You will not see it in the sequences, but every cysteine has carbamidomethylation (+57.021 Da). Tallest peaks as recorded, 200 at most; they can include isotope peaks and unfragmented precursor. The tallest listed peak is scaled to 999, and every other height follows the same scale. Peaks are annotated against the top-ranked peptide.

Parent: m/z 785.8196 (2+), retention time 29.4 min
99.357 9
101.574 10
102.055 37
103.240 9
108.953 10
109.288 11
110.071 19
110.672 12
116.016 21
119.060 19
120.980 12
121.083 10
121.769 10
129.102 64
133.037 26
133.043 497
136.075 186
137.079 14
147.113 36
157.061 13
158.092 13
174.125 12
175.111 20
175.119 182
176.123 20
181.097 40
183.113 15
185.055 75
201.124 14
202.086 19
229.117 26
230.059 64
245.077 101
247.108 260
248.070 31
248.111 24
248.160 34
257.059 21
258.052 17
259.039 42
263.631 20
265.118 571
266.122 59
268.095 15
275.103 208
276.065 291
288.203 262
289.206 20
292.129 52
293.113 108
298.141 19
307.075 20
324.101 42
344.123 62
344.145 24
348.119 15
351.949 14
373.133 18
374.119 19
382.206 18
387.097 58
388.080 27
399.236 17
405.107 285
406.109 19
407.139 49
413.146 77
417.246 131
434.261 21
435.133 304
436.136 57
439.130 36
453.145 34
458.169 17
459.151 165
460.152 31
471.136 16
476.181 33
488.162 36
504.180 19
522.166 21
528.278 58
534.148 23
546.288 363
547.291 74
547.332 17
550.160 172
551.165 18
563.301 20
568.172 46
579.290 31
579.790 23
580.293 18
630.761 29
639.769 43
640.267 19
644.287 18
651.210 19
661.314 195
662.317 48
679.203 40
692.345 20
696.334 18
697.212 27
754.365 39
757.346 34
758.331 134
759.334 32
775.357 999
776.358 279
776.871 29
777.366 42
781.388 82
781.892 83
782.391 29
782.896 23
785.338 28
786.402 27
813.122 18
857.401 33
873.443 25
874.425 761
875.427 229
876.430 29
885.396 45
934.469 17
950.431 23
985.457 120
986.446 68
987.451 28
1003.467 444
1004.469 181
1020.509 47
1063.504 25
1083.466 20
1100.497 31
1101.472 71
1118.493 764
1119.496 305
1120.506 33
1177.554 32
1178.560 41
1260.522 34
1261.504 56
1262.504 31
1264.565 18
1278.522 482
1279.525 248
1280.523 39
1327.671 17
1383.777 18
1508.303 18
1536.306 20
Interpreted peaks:
775.357,y6
1118.493,y9
874.425,y7
265.118,a2
133.043,imm(C(cam))
1278.522,y10
1003.467,y8
546.288,y4
1119.496,y9 13C
435.133,b3-H2O
276.065,int(CD)
405.107,int(CDE)
776.358,y6 13C
288.203,y2
1279.525,y10 13C
875.427,y7 13C
275.103,b2-H2O
661.314,y5
136.075,imm(Y)
175.119,y1
1004.469,y8 13C
550.160,b4-H2O
758.331,y6-NH3
417.246,y3
985.457,y8-H2O
293.113,b2
245.077,int(DE)
547.291,y4 13C
1101.472,y9-NH3
986.446,y8-NH3
266.122,a2 13C
528.278,y4-H2O
387.097,int(CDE-H2O)
436.136,b3-H2O 13C
1261.504,y10-NH3
662.317,y5 13C
568.172,b4
639.769,y10 2+
324.101,int(YC)
777.366,y6 13C2
679.203,b5-H2O
1280.523,y10 13C2
102.055,a1
488.162,int(NDEE)
439.130,int(YCD)
757.346,y6-H2O
453.145,b3
1260.522,y10-H2O
857.401,y7-NH3
1120.506,y9 13C2
759.334,y6-NH3 13C
1262.504,y10-NH3 13C
248.070,int(CD-CO)
630.761,y10-H2O 2+
876.430,y7 13C2
987.451,y8-NH3 13C
697.212,b5
229.117,int(EV)
344.145,int(DEV)
289.206,y2 13C
176.123,y1 13C
406.109,int(CDE) 13C
374.119,int(DEE)
640.267,y10 2+ 13C
644.287,y5-NH3
551.165,b4-H2O 13C
399.236,y3-H2O
201.124,int(EV-CO)
137.079,imm(Y) 13C
158.092,y1-NH3
Putative peptide: EYCDEVNDEELR
Chance of being right: 99%
Next best: none
Mods: only the fixed ones
Bonds covered: 10 of 11
Measured neutral mass: 1569.625 Da
Order taken from the database: E1-Y2

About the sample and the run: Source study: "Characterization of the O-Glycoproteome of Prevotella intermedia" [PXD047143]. Sample: Prevotella intermedia ATCC 25611 = DSM 20706. Conditions of this sample: strain: ATCC 25611. Protease for the digest: trypsin. Note that the instrument was Orbitrap Fusion Lumos.